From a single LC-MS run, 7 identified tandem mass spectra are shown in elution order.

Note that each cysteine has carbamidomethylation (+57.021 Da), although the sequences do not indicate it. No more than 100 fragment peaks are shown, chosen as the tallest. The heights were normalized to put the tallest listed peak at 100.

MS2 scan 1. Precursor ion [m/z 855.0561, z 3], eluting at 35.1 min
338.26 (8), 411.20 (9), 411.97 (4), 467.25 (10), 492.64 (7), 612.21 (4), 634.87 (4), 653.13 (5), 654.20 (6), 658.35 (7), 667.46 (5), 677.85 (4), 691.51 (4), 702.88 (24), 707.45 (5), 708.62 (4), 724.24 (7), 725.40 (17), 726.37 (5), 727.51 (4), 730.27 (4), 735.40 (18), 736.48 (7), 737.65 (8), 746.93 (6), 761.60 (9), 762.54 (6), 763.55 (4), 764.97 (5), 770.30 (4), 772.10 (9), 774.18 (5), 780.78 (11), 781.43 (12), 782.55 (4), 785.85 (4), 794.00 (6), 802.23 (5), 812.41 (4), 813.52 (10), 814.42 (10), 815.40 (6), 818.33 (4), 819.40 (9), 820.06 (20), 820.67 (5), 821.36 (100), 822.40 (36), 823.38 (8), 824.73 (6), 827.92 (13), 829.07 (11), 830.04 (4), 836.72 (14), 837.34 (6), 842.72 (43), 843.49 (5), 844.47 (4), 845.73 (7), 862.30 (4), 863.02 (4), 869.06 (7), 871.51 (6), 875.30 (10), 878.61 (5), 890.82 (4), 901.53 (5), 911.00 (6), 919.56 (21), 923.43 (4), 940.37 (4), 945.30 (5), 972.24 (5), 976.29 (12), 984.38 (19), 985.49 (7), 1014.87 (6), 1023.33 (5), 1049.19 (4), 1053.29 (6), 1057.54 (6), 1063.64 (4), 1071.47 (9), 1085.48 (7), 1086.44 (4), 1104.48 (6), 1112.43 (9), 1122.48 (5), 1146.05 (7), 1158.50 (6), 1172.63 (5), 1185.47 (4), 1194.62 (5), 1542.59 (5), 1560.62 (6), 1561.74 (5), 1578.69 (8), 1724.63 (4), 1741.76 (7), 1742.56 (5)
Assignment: AFTEYLGGTYTEASSYPAWEYR selected as M+1 - confident, 99%
Intensity explained: 42% | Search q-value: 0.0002
Annotation: 821.36 = y6+; 822.40 = y6+ iso1; 702.88 = b13++; 919.56 = y16++; 984.38 = y7+; 725.40 = b6+; 976.29 = y17++; 780.78 = b15-H2O++; 467.25 = y3+; 1071.47 = y8+; 411.20 = y6++; 1578.69 = b15+; 338.26 = y2+; 985.49 = y7+ iso1; 724.24 = y5+; 1085.48 = b10-H2O+; 1741.76 = b16+; 871.51 = b16++; 1057.54 = y18++; 1158.50 = y9+; 726.37 = b6+ iso1; 1194.62 = b21++; 1172.63 = y20++; 940.37 = b9+; 730.27 = y12++; 1086.44 = b10-H2O+ iso1; 612.21 = b5+

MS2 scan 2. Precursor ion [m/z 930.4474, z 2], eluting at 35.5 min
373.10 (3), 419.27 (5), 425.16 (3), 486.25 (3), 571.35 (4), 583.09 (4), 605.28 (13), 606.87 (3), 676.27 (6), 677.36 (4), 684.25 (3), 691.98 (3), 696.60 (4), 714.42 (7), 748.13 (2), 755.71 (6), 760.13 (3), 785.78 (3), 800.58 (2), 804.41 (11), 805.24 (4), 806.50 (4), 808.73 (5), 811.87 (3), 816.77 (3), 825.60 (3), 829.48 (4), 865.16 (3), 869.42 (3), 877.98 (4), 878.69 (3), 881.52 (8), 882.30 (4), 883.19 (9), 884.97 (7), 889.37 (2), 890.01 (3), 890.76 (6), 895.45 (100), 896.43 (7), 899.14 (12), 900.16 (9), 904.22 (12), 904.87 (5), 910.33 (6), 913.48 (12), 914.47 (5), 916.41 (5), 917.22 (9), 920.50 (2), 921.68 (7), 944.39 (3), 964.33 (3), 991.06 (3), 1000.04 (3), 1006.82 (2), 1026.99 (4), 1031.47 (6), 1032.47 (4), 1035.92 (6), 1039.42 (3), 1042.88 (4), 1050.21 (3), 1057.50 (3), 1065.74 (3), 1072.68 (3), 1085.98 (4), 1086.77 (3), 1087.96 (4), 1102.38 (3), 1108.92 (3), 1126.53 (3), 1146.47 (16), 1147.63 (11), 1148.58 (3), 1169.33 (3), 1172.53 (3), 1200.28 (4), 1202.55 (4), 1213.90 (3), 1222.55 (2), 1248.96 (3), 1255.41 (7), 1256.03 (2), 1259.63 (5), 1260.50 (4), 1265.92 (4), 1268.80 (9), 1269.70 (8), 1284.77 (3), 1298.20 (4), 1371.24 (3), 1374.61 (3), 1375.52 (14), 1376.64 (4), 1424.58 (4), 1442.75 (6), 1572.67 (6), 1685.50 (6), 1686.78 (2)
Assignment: N(+0.98)EQIDLDVQQADAMLR - fairly confident, 85% / NEQ(+0.98)IDLDVQQADAMLR - doubtful, 15%
Intensity explained: 22% | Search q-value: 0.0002
Annotation (top candidate): 1146.47 = y10+; 605.28 = y5+; 1147.63 = y10+ iso1; 804.41 = y7+; 714.42 = b6+; 1255.41 = b11+; 910.33 = b8-H2O+; 1572.67 = b14+; 1031.47 = y9+; 676.27 = y6+; 419.27 = y3+; 1259.63 = y11+; 829.48 = b7+; 1260.50 = y11+ iso1; 805.24 = y7+ iso1; 1032.47 = y9+ iso1; 1424.58 = b13-NH3+; 486.25 = b4+; 373.10 = b3+; 1039.42 = b9-NH3+; 1374.61 = y12+

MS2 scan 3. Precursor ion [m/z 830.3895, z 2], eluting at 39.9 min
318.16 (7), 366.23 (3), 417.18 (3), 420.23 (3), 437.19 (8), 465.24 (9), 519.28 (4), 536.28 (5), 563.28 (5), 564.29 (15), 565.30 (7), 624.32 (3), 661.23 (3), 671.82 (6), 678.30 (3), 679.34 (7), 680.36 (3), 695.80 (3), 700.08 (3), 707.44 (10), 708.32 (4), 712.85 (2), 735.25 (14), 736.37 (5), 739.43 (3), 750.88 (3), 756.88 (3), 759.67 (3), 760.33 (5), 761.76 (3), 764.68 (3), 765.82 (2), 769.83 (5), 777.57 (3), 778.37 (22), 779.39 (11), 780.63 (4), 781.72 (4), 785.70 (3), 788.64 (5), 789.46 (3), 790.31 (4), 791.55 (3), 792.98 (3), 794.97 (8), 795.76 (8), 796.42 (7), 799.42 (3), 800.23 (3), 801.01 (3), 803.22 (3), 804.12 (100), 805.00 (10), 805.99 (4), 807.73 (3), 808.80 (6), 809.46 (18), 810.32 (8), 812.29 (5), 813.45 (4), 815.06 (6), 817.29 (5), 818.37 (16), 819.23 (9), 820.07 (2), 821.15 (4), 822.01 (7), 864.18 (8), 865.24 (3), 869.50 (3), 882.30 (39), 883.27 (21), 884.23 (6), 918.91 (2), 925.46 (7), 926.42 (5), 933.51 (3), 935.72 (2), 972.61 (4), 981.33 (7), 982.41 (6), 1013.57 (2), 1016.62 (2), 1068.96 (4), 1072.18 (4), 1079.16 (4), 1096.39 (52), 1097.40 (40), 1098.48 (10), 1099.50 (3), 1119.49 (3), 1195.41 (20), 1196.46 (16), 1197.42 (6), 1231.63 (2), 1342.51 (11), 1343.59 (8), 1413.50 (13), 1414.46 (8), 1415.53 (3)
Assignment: VFAFVN(+0.98)VFGDWDDK - confident, 99%
Intensity explained: 43% | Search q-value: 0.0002
Annotation: 1096.39 = y9+; 882.30 = y7+; 778.37 = b7+; 883.27 = y7+ iso1; 1195.41 = y10+; 1196.46 = y10+ iso1; 564.29 = b5+; 735.25 = y6+; 1413.50 = y12+; 779.39 = b7+ iso1; 1342.51 = y11+; 707.44 = y12++; 465.24 = b4+; 1414.46 = y12+ iso1; 1343.59 = y11+ iso1; 437.19 = a4+; 925.46 = b8+; 318.16 = b3+; 981.33 = y8+; 679.34 = b6+; 565.30 = b5+ iso1; 536.28 = a5+; 563.28 = y4+; 760.33 = b7-H2O+; 736.37 = y6+ iso1; 926.42 = b8+ iso1; 680.36 = b6+ iso1; 678.30 = y5+

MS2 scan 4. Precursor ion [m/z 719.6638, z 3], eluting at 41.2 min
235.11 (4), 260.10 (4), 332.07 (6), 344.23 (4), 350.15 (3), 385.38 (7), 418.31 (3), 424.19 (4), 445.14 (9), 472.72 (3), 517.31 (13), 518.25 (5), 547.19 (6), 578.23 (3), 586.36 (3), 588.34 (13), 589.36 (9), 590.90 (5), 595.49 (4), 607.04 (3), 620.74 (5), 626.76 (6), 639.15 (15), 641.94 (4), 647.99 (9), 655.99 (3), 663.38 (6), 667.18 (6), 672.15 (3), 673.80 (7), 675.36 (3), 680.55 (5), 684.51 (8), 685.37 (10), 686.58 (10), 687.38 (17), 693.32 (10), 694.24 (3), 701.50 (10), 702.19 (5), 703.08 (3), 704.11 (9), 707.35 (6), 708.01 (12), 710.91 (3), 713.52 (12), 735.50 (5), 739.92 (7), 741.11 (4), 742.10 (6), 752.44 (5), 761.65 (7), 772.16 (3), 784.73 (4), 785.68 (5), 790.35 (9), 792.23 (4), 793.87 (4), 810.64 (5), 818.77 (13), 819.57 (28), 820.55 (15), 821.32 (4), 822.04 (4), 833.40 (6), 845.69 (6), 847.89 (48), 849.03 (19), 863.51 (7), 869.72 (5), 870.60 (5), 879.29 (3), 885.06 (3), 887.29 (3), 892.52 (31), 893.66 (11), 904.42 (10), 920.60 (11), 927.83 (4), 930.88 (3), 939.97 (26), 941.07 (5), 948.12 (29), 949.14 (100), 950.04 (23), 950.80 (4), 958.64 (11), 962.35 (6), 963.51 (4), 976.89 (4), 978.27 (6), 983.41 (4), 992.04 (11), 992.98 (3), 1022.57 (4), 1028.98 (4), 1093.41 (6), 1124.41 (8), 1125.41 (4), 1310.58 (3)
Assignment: DFSIDN(+0.98)GINFWCVADNIR - confident, 98%
Intensity explained: 25% | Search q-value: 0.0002
Annotation: 847.89 = y14++; 948.12 = y16++; 687.38 = y6+; 517.31 = y4+; 588.34 = y5+; 992.04 = b17++; 904.42 = y15++; 693.32 = b6+; 647.99 = y10++; 445.14 = b4-H2O+; 790.35 = y13++; 1124.41 = b10+; 863.51 = b8+; 590.90 = y9++; 518.25 = y4+ iso1; 235.11 = a2+; 1125.41 = b10+ iso1; 350.15 = b3+; 578.23 = b5+; 1310.58 = b11+; 694.24 = b6+ iso1

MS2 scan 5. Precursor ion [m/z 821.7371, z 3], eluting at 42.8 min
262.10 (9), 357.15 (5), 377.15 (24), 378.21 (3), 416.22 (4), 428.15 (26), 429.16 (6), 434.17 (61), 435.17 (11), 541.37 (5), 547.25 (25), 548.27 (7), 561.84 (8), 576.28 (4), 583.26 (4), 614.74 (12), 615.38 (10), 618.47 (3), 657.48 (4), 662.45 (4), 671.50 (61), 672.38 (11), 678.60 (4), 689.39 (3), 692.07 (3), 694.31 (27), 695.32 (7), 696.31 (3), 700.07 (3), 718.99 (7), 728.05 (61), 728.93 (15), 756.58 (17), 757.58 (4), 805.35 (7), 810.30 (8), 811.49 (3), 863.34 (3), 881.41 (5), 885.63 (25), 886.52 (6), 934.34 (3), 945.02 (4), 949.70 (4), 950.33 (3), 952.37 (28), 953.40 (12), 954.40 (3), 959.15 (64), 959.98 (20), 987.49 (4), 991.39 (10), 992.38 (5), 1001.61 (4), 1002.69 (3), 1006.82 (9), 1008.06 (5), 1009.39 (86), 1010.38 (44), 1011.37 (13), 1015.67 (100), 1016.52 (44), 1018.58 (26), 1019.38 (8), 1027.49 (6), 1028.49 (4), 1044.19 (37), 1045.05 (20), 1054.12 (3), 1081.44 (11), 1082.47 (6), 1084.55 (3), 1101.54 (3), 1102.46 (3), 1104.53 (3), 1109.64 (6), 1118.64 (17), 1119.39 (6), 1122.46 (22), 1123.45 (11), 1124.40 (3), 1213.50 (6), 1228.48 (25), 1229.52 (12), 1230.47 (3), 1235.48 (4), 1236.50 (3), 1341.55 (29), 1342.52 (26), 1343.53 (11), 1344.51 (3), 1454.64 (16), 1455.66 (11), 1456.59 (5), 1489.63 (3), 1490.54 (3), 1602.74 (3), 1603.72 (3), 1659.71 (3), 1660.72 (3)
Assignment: VQEAPN(+0.98)GLAEAFIIGEEFIGDDK - fairly confident, 85%
Intensity explained: 74% | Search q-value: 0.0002
Annotation: 1015.67 = b19++; 1009.39 = y9+; 959.15 = b18++; 671.50 = b13++; 434.17 = y4+; 728.05 = b14++; 1044.19 = b20++; 1341.55 = b13+; 952.37 = y8+; 694.31 = y6+; 1342.52 = b13+ iso1; 428.15 = b4+; 1018.58 = y19++; 547.25 = y5+; 1228.48 = b12+; 885.63 = b17++; 377.15 = y3+; 1122.46 = y10+; 1118.64 = y21++; 756.58 = b15++; 1454.64 = b14+; 614.74 = b12++; 1229.52 = b12+ iso1; 953.40 = y8+ iso1; 1123.45 = y10+ iso1; 1081.44 = b11+; 1455.66 = b14+ iso1; 435.17 = y4+ iso1; 991.39 = y9-H2O+; 262.10 = y2+; 561.84 = y10++; 810.30 = b8+; 548.27 = y5+ iso1; 805.35 = y7-H2O+; 695.32 = y6+ iso1; 429.16 = b4+ iso1; 1082.47 = b11+ iso1; 881.41 = b9+; 541.37 = b11++; 357.15 = b3+; 416.22 = y4-H2O+; 1235.48 = y11+; 1054.12 = y20++; 811.49 = b8+ iso1; 863.34 = b9-H2O+; 618.47 = y11++; 934.34 = y8-H2O+; 1236.50 = y11+ iso1; 1101.54 = b21++; 378.21 = y3+ iso1; 1104.53 = y10-H2O+

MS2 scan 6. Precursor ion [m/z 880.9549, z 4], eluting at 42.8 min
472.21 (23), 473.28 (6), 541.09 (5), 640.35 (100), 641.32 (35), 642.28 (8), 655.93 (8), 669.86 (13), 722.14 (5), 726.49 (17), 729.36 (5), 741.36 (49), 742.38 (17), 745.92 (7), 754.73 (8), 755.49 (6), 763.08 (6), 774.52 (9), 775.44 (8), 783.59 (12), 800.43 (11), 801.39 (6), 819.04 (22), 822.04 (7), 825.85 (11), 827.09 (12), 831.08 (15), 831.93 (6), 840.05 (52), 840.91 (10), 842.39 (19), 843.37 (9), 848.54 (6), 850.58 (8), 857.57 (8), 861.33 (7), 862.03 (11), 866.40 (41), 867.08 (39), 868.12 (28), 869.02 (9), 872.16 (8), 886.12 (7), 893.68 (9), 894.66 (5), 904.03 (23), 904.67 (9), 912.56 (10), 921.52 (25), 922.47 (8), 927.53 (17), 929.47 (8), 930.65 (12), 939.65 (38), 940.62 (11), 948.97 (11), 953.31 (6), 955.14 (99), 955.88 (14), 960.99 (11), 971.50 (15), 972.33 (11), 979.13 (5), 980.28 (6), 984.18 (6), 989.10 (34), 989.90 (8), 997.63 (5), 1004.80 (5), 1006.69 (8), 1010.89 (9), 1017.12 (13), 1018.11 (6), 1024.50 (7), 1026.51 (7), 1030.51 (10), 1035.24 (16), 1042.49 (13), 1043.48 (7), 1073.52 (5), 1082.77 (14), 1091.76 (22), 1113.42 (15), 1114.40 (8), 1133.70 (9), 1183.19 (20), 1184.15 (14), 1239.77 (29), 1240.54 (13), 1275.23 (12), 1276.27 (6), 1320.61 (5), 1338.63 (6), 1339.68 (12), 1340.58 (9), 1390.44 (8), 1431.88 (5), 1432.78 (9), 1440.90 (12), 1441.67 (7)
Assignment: ETGAIVTAEEHSIIGGLAGAVCEVLAETTPAPVEK selected as M+1 - confident, 99%
Intensity explained: 52% | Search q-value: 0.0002
Annotation: 640.35 = y6+; 840.05 = b17++; 741.36 = y7+; 866.40 = b18-H2O++; 939.65 = b20++; 641.32 = y6+ iso1; 989.10 = b21++; 1239.77 = b25++; 921.52 = y18++; 904.03 = b19++; 472.21 = y4+ or b5+; 1091.76 = y22++; 842.39 = y8+; 726.49 = b14++; 742.38 = y7+ iso1; 1035.24 = y21++; 831.08 = b17-H2O++; 971.50 = y9+; 669.86 = b13++; 1042.49 = y10+; 1339.68 = b27++; 1440.90 = b29++; 930.65 = b20-H2O++; 783.59 = b16++; 1275.23 = b26++; 972.33 = y9+ iso1; 1133.70 = b23++; 843.37 = y8+ iso1; 1006.69 = y20++; 857.57 = y16++; 1390.44 = b28++; 822.04 = y15++; 886.12 = y17++; 1024.50 = y10-H2O+; 1043.48 = y10+ iso1; 1338.63 = b13+; 1320.61 = b13-H2O+

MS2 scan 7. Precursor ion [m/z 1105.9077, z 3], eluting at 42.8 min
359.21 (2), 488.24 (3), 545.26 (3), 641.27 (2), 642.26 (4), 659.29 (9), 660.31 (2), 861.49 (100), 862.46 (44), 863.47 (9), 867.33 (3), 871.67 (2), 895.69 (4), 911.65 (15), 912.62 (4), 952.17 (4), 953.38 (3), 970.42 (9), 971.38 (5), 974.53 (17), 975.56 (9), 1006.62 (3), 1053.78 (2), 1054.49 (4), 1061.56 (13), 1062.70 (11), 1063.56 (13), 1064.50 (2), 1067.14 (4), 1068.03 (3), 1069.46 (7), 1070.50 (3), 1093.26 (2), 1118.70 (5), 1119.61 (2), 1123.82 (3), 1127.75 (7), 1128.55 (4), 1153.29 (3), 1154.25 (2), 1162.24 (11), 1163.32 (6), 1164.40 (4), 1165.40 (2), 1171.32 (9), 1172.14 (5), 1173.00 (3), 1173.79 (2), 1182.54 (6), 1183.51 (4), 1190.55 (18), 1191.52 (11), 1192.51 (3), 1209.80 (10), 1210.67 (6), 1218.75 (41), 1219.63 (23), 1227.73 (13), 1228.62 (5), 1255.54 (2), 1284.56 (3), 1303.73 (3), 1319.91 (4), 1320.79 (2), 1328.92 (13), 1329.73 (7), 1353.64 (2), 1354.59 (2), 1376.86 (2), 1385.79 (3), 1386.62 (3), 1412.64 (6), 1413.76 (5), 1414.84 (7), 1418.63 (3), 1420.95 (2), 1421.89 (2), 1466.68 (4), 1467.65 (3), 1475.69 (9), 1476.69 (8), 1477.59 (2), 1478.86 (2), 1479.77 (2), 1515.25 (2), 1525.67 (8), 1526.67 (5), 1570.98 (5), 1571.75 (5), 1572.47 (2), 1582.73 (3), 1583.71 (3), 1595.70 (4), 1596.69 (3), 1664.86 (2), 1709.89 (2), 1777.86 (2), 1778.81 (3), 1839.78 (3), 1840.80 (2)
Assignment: VSESAANPDVVITEIGGTVGDIESLPYLEAIR selected as M+1 - confident, 99%
Intensity explained: 63% | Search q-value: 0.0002
Annotation: 861.49 = y7+; 862.46 = y7+ iso1; 1218.75 = b25-H2O++; 1190.55 = y10+; 974.53 = y8+; 911.65 = b19-H2O++; 1328.92 = y25++; 1061.56 = y9+; 1227.73 = b25++; 1191.52 = y10+ iso1; 1162.24 = b24-H2O++; 1475.69 = y13+; 1171.32 = b24++; 659.29 = b7+; 975.56 = y8+ iso1; 970.42 = b10+; 1525.67 = b15+; 1476.69 = y13+ iso1; 1069.46 = b11+; 1412.64 = b14+; 1182.54 = b12+; 1413.76 = b14+ iso1; 1526.67 = b15+ iso1; 971.38 = b10+ iso1; 1067.14 = y20++; 952.17 = y18++; 1183.51 = b12+ iso1; 1582.73 = b16+; 1385.79 = y26++; 1006.62 = b21++; 488.24 = y4+; 1418.63 = y12+; 545.26 = b6+; 1070.50 = b11+ iso1; 1303.73 = y11+; 1583.71 = b16+ iso1; 660.31 = b7+ iso1; 641.27 = b7-H2O+; 359.21 = y3+; 1478.86 = b29++

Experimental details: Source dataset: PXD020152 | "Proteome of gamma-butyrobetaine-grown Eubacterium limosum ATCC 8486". This one is from Eubacterium limosum. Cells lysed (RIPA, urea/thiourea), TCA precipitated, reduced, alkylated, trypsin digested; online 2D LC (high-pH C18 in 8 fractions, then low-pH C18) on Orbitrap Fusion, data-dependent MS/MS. Conditions of this sample: strain: ATCC 8486; genome: CP019962.1; material: cells; treatment: gamma-butyrobetaine as growth substrate; dose: 50 mM; medium: defined anaerobic low salt medium. The digestion used trypsin. Source instrument: Orbitrap Fusion. Fragments were measured at unit resolution, so match them within 0.5 m/z.